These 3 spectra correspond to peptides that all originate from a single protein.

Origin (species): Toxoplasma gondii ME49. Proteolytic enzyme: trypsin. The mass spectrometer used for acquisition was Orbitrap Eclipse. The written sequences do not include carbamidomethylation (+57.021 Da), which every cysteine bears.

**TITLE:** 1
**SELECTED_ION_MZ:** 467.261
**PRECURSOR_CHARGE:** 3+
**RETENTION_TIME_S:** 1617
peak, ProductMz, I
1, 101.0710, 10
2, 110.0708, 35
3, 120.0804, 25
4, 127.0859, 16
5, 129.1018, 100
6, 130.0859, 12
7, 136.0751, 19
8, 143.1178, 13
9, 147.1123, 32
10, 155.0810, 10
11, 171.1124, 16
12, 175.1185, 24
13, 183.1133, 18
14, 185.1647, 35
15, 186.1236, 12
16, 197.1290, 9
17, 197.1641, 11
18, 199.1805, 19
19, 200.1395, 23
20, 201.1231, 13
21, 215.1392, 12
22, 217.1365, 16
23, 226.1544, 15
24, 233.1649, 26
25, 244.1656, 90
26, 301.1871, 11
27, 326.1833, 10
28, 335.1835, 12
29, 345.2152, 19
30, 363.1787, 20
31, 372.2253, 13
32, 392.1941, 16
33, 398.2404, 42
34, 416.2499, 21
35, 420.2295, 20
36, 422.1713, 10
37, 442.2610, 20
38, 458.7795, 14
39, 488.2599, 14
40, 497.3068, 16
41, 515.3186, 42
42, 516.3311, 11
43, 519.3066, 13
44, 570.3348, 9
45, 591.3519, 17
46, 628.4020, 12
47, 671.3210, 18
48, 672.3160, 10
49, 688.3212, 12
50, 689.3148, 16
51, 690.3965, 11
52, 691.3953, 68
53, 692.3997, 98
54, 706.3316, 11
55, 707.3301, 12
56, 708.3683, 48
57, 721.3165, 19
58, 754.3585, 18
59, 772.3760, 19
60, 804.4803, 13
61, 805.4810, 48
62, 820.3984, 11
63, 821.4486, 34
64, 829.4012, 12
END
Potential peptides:
* GPAHPPGGTLVATPK (firm, 99%)
Assignments:
* 110.0708 = imm(H)
* 127.0859 = a2
* 129.1018 = y1-H2O
* 130.0859 = y1-NH3
* 147.1123 = y1
* 155.0810 = b2
* 226.1544 = y2-H2O
* 244.1656 = y2
* 335.1835 = a4
* 345.2152 = y3
* 363.1787 = b4
* 398.2404 = y4-H2O
* 416.2499 = y4
* 497.3068 = y5-H2O
* 515.3186 = y5
* 519.3066 = y11++
* 628.4020 = y6
* 671.3210 = b8
* 754.3585 = b9-H2O
* 772.3760 = b9

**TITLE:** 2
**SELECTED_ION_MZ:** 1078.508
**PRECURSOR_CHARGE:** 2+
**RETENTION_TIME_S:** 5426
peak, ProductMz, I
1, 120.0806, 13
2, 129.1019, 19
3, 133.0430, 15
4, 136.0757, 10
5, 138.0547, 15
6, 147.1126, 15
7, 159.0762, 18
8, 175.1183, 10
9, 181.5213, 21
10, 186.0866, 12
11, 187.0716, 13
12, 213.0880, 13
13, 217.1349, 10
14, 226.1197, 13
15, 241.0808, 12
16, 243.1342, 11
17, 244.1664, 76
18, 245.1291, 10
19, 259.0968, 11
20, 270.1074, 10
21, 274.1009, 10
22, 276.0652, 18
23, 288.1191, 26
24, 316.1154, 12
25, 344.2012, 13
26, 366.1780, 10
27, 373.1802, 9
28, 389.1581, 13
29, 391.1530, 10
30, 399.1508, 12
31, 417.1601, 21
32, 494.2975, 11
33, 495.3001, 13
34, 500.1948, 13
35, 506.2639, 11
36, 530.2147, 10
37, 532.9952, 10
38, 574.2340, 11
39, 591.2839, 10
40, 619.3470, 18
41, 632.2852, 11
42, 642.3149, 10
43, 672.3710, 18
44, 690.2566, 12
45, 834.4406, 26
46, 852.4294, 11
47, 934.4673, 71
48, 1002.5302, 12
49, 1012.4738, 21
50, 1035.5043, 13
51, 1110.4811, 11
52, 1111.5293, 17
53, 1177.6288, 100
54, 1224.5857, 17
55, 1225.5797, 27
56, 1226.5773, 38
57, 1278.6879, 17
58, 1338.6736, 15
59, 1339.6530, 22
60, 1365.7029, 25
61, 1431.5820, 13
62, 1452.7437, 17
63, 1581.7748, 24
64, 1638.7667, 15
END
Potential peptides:
* TGEETGDTSTPFVSQLFDPK (firm, 99%)
Assignments:
* 120.0806 = imm(F)
* 129.1019 = y1-H2O
* 147.1126 = y1
* 159.0762 = b2
* 244.1664 = y2
* 270.1074 = b3-H2O
* 274.1009 = internal TGD
* 288.1191 = b3
* 316.1154 = internal GEE
* 399.1508 = b4-H2O
* 417.1601 = b4
* 500.1948 = b5-H2O
* 506.2639 = y4
* 619.3470 = y5
* 672.3710 = internal PFVSQL
* 690.2566 = b7
* 834.4406 = y7
* 1177.6288 = y10
* 1278.6879 = y11
* 1365.7029 = y12
* 1581.7748 = y14

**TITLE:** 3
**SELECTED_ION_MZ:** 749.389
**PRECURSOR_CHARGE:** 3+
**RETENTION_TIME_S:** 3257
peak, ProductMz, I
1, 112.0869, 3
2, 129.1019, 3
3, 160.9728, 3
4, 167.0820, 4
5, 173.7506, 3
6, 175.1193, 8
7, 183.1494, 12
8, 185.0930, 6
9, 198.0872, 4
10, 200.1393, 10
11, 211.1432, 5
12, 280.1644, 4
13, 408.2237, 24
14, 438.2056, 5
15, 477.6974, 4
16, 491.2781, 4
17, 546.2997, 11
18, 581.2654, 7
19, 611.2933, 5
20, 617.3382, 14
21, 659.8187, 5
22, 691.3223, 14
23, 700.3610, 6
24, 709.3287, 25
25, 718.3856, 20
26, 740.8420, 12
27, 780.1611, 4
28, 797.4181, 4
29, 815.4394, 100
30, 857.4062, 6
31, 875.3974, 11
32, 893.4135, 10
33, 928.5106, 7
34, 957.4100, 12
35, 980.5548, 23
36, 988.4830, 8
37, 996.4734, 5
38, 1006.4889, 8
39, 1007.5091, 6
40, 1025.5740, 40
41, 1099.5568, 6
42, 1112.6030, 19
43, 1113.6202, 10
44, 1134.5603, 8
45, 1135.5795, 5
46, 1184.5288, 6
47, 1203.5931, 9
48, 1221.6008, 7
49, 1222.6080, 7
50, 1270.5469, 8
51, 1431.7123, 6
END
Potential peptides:
* EGSVHAQPSLQSPLPTAGTVNR (firm, 99%)
Assignments:
* 112.0869 = imm(R-NH3)
* 167.0820 = internal PS-H2O
* 175.1193 = y1
* 183.1494 = internal PL-CO
* 185.0930 = internal PS
* 211.1432 = internal PL
* 408.2237 = y8++
* 438.2056 = b9-H2O++
* 546.2997 = y5
* 581.2654 = b6
* 611.2933 = b12++
* 617.3382 = y6
* 659.8187 = b13++
* 691.3223 = b7-H2O
* 700.3610 = y7-H2O
* 709.3287 = b7
* 718.3856 = y7
* 797.4181 = y8-H2O
* 815.4394 = y8
* 875.3974 = b9-H2O
* 893.4135 = b9
* 928.5106 = y9
* 988.4830 = b10-H2O
* 1006.4889 = b10
* 1025.5740 = y10
* 1112.6030 = y11
* 1134.5603 = b11
* 1203.5931 = b12-H2O
* 1221.6008 = b12
* 1222.6080 = b12 isotope
* 1431.7123 = b14

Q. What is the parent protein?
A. AP2 domain transcription factor AP2IX-8 (AP2IX8, S8EVH8).